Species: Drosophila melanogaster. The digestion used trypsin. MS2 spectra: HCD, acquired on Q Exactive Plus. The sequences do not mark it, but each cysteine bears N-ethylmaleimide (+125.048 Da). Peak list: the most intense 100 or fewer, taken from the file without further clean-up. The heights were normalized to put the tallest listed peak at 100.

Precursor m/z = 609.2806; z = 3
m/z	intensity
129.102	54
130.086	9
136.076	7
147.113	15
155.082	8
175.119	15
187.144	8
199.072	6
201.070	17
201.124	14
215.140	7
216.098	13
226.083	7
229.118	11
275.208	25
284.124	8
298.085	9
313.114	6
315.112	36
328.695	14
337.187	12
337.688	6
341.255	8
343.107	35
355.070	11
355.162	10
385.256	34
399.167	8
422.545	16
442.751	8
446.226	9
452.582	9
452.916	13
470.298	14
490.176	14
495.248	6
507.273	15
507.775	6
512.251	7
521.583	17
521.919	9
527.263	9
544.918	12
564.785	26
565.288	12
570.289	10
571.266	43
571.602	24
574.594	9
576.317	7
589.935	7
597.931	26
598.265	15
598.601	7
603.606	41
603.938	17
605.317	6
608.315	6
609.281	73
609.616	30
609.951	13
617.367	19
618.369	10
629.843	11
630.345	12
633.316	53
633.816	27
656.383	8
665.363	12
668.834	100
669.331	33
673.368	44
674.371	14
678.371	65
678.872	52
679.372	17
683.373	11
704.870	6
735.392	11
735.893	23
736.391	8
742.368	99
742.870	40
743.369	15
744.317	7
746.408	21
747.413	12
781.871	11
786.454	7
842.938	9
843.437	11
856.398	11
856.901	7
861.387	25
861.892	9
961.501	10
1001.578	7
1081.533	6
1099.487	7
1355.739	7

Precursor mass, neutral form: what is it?
M = (m/z − 1.00728) × 3 = 1824.820 Da.

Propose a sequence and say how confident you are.
1. NCFAHDEIDRDLPR (99%)

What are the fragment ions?
175.119 (y1), 385.256 (y3), 656.383 (y5), 328.695 (y5++), 442.751 (y7++), 507.273 (y8++), 564.785 (y9++), 633.316 (y10++), 668.834 (y11++), 446.226 (y11+++), 742.368 (y12++), 495.248 (y12+++), 856.398 (y13++), 571.266 (y13+++), 343.107 (b2), 490.176 (b3), 315.112 (a2), 603.606 (precursor-NH3+++), 609.281 (precursor+++), 507.775 (y8++ isotope), 565.288 (y9++ isotope), 571.602 (y13+++ isotope), 603.938 (precursor-NH3+++ isotope), 609.616 (precursor+++ isotope), 609.951 (precursor+++ 2nd isotope), 633.816 (y10++ isotope), 669.331 (y11++ isotope), 742.870 (y12++ isotope), 743.369 (y12++ 2nd isotope), 856.901 (y13++ isotope)